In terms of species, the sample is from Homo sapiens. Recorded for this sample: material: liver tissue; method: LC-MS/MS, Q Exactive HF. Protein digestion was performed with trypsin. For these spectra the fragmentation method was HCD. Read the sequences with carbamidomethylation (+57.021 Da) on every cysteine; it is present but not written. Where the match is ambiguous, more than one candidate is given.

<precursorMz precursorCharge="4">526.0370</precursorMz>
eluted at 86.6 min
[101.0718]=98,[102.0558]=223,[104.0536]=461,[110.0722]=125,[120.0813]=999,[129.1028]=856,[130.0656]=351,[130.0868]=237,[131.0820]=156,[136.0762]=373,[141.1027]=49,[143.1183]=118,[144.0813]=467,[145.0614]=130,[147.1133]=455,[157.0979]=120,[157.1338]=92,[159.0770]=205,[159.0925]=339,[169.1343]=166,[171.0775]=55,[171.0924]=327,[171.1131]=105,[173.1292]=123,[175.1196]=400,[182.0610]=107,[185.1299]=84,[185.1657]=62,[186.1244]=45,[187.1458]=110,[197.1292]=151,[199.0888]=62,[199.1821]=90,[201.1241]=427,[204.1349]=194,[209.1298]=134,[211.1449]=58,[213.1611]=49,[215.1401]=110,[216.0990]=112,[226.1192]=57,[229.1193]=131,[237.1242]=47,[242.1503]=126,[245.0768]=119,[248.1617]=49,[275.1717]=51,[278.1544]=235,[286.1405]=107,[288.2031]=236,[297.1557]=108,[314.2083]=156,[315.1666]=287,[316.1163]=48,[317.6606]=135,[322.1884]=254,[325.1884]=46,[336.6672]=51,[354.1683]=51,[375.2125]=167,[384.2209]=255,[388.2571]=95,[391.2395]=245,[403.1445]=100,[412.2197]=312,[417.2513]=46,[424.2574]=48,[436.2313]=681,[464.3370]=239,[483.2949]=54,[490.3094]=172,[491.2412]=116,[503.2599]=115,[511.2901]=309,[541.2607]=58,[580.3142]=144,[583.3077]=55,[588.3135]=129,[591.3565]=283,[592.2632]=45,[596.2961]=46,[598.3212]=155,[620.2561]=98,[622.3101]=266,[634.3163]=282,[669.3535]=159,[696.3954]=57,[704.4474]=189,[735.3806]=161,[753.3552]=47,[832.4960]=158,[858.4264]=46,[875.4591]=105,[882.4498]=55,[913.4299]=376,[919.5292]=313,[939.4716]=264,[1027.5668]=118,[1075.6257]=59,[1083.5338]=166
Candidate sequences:
1. KGEPVSAEDLGVSGALTVLMK (near certain, 99%)
Mods: none; Elemental formula: C91H157N23O31S; Monoisotopic mass: 2100.1137 Da; Error: +2.5 ppm; Share of listed intensity explained: 37%; From protein: C-1-tetrahydrofolate synthase, cytoplasmic (MTHFD1, P11586); Protein's organism: Homo sapiens
What each peak is: imm(E) at 102.0558; imm(M) at 104.0536; y1-H2O at 129.1028; y1-NH3 at 130.0868; y1 at 147.1133; b2 at 186.1244; internal-SGA at 216.0990; internal-GAL at 242.1503; y2 at 278.1544; internal-DLG at 286.1405; b3-H2O at 297.1557; internal-LTV at 314.2083; b3 at 315.1666; internal-AED at 316.1163; y3 at 391.2395; internal-SAED at 403.1445; b4 at 412.2197; a5 at 483.2949; y4 at 490.3094; b5 at 511.2901; b6-H2O at 580.3142; y5 at 591.3565; b6 at 598.3212; b7 at 669.3535; y6 at 704.4474; y8 at 832.4960; b9 at 913.4299; y9 at 919.5292; y11 at 1075.6257; b11 at 1083.5338